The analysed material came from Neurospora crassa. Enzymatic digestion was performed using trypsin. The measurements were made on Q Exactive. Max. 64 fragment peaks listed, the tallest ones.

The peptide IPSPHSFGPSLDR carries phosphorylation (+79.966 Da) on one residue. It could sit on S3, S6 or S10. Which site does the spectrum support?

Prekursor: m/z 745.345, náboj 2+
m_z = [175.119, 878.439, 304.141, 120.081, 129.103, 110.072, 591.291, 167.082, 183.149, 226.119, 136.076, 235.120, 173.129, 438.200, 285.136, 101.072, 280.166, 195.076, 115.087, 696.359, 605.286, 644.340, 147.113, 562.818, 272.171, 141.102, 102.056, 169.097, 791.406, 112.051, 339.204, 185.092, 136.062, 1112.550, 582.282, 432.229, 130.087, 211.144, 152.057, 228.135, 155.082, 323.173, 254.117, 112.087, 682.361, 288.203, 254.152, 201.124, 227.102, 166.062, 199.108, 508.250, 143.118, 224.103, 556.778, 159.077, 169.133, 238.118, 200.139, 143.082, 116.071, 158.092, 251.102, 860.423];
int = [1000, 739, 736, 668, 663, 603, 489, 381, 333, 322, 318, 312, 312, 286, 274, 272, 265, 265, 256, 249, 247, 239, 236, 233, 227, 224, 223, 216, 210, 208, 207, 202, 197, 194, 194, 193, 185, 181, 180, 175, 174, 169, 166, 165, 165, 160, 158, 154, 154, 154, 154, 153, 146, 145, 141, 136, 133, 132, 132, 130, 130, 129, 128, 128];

The evidence from y9^2 at 508.250, y8 at 878.439 and y10 at 1112.550 fits S3 and not S6. For y6 at 644.340, y7 at 791.406 and y8 at 878.439, S3 gives a match and placement on S10 gives none. S3 is the modified position, so the peptide reads IPS(+79.97)PHSFGPSLDR.

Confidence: near certain, 99%
Annotated peaks:
  175.119 y1
  878.439 y8
  120.081 Imm-F
  110.072 Imm-H
  591.291 y11-H3PO4^2
  183.149 a2
  280.166 b3-H3PO4
  696.359 precursor-H3PO4^2
  644.340 y6
  791.406 y7
  1112.550 y10
  211.144 b2
  112.087 Imm-R-NH3
  508.250 y9^2
  556.778 y10^2
  158.092 y1-NH3
  860.423 y8-H2O